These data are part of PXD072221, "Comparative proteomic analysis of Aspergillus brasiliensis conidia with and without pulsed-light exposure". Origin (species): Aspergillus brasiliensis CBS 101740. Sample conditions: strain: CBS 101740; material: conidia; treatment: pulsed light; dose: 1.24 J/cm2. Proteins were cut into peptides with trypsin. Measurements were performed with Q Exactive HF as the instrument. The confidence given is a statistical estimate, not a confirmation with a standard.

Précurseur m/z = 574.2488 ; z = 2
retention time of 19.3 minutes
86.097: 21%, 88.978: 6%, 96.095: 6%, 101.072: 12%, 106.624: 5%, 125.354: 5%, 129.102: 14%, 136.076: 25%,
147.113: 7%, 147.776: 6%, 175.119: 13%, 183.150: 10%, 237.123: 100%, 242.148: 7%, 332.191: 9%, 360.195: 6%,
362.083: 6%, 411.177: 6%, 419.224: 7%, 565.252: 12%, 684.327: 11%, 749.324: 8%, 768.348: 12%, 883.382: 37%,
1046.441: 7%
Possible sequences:
#1 TYDDSFSGQK (very high, 99%)
Modified residues: none; Molecular formula: C49H70N12O20; Theoretical neutral mass: 1146.4829 Da; Share of listed intensity explained: 68%; From protein: Large ribosomal subunit protein eL24-related N-terminal domain-containing protein (ASPBRDRAFT_56740, A0A1L9UEA9); Protein positions: 383-392; Species: Aspergillus brasiliensis; Neutral mass: 1146.483 Da; Order taken from the database: D4-F6, G8-Q9
Labelled peaks: 101.07 is imm. Q, 129.10 is y(1)-H2O, 136.08 is imm. Y, 147.11 is y(1), 237.12 is a(2), 332.19 is y(3), 419.22 is y(4), 565.25 is precursor-H2O²⁺, 768.35 is y(7), 883.38 is y(8), 1046.44 is y(9)